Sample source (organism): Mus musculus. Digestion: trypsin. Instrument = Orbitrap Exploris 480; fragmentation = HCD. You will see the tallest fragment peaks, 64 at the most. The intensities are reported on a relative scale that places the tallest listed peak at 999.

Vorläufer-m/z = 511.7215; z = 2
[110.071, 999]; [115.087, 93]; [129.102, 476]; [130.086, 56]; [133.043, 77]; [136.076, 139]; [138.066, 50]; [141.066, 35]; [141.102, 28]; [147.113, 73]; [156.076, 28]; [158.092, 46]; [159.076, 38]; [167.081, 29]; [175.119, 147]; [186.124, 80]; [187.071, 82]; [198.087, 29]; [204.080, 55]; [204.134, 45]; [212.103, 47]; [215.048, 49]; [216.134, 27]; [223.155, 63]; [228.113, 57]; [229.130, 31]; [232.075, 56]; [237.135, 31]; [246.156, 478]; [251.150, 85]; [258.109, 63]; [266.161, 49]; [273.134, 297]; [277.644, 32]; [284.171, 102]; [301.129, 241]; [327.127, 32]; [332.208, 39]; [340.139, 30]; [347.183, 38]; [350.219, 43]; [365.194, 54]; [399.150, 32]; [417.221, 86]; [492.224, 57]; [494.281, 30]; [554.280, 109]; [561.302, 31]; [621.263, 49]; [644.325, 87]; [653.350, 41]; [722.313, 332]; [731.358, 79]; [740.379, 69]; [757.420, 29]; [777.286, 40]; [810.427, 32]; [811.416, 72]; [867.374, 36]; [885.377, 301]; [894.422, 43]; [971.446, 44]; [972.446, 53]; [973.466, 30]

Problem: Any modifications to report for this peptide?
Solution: No, none to report.

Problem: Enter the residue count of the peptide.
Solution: A total of 8 residues.

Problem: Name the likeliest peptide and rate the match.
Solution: HYTEMDAR (confident, 99%)

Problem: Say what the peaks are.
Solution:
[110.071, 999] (imm(H)); [115.087, 93] (unknown); [129.102, 476] (unknown); [130.086, 56] (unknown); [133.043, 77] (unknown); [136.076, 139] (imm(Y)); [138.066, 50] (unknown); [141.066, 35] (unknown); [141.102, 28] (unknown); [147.113, 73] (unknown); [156.076, 28] (unknown); [158.092, 46] (y(1)-NH3); [159.076, 38] (internal-DA-CO); [167.081, 29] (unknown); [175.119, 147] (y(1)); [186.124, 80] (unknown); [187.071, 82] (internal-DA); [198.087, 29] (unknown); [204.080, 55] (unknown); [204.134, 45] (unknown); [212.103, 47] (unknown); [215.048, 49] (unknown); [216.134, 27] (unknown); [223.155, 63] (unknown); [228.113, 57] (unknown); [229.130, 31] (y(2)-NH3); [232.075, 56] (unknown); [237.135, 31] (unknown); [246.156, 478] (y(2)); [251.150, 85] (unknown); [258.109, 63] (unknown); [266.161, 49] (unknown); [273.134, 297] (a(2)); [277.644, 32] (unknown); [284.171, 102] (unknown); [301.129, 241] (b(2)); [327.127, 32] (unknown); [332.208, 39] (unknown); [340.139, 30] (unknown); [347.183, 38] (unknown); [350.219, 43] (unknown); [365.194, 54] (unknown); [399.150, 32] (unknown); [417.221, 86] (unknown); [492.224, 57] (y(4)); [494.281, 30] (unknown); [554.280, 109] (unknown); [561.302, 31] (unknown); [621.263, 49] (y(5)); [644.325, 87] (unknown); [653.350, 41] (unknown); [722.313, 332] (y(6)); [731.358, 79] (unknown); [740.379, 69] (unknown); [757.420, 29] (unknown); [777.286, 40] (b(6)); [810.427, 32] (unknown); [811.416, 72] (unknown); [867.374, 36] (y(7)-H2O); [885.377, 301] (y(7)); [894.422, 43] (unknown); [971.446, 44] (unknown); [972.446, 53] (unknown); [973.466, 30] (unknown)

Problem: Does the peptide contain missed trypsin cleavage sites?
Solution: Zero missed sites.

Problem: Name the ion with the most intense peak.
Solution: m/z 110.071 = imm(H); the immonium ion of histidine.

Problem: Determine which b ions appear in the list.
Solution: b2 and b6.